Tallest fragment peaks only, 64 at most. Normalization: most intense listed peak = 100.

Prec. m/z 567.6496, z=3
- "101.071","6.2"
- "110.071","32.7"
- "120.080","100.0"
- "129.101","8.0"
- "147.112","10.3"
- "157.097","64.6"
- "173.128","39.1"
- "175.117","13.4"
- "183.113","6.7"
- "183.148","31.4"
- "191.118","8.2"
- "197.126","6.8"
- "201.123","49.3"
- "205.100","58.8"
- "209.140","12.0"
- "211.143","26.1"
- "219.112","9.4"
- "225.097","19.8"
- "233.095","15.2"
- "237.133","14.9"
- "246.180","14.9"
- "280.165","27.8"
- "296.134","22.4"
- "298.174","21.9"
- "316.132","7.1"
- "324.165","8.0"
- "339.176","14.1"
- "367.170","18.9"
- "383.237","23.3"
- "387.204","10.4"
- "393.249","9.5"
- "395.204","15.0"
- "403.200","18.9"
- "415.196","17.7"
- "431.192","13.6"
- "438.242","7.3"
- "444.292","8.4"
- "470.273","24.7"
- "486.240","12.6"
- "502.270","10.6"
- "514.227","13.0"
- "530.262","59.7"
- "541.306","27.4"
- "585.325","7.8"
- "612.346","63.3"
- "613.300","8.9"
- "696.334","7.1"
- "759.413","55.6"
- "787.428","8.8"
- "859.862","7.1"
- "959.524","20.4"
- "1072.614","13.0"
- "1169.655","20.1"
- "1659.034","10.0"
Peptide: TMTVVPLSLFAASHVK, probability 99%
Elemental formula: C78H129N19O21S | Precursor neutral mass: 1699.927 Da | Order not fixed by the main ion series: T1-M2, T3-V5, S8-L9
Assignments:
- 147.112: y1
- 246.180: y2
- 383.237: y3
- 470.273: y4
- 541.306: y5
- 612.346: y6
- 759.413: y7
- 959.524: y9
- 1072.614: y10
- 1169.655: y11
- 233.095: b2
- 129.101: y1-H2O
- 316.132: b3-H2O
- 415.196: b4-H2O
- 205.100: a2
- 173.128: internal TV-CO
- 183.113: internal TV-H2O
- 183.148: internal PL-CO
- 191.118: internal FA-CO
- 197.126: internal VP
- 201.123: internal TV
- 209.140: internal HV-CO
- 211.143: internal PL
- 219.112: internal FA
- 225.097: internal SH
- 237.133: internal HV
- 280.165: internal PLS-H2O
- 296.134: internal ASH
- 298.174: internal PLS
- 324.165: internal SHV
- 367.170: internal AASH
- 395.204: internal ASHV
- 110.071: Imm-H
- 120.080: Imm-F

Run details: In terms of species, the sample is from Haloferax volcanii. The peptides come from proteins digested with trypsin. Acquisition: HCD on LTQ Orbitrap Velos.